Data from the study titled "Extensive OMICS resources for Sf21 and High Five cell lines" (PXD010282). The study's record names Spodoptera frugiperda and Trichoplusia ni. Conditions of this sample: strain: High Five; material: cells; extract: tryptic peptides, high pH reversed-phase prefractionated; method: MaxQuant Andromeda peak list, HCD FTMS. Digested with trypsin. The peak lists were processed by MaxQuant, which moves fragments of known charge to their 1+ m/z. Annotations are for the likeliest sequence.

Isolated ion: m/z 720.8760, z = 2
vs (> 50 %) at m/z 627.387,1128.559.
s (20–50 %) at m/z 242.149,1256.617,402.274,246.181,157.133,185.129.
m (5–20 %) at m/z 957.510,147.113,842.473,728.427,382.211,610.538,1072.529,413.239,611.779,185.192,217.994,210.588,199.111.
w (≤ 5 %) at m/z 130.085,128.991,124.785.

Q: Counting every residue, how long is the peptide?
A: 15 residues long.

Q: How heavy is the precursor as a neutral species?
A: Subtract 1.00728 from the m/z and multiply the result by 2: 1439.737 Da.

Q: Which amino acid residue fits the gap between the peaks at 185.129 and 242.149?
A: The difference is 57.020, which corresponds to glycine (G), residue mass 57.021.

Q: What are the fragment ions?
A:
mz,ion
147.113,y1
246.181,y2
402.274,y4
627.387,y6
728.427,y7
842.473,y8
957.510,y9
1128.559,y11
1256.617,y13
185.129,b2
242.149,b3
130.085,y1-NH3
157.133,a2
382.211,internal PQGV

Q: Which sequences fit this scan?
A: LAGAGNDNTPQGVVK
Confidence: confident, 99%

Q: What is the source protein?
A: Kinesin-like protein KIF21A (LOC113502230, A0A7E5WFQ2, Trichoplusia ni), residues 1153 to 1167.

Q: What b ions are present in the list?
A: b2 and b3.

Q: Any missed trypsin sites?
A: There are none.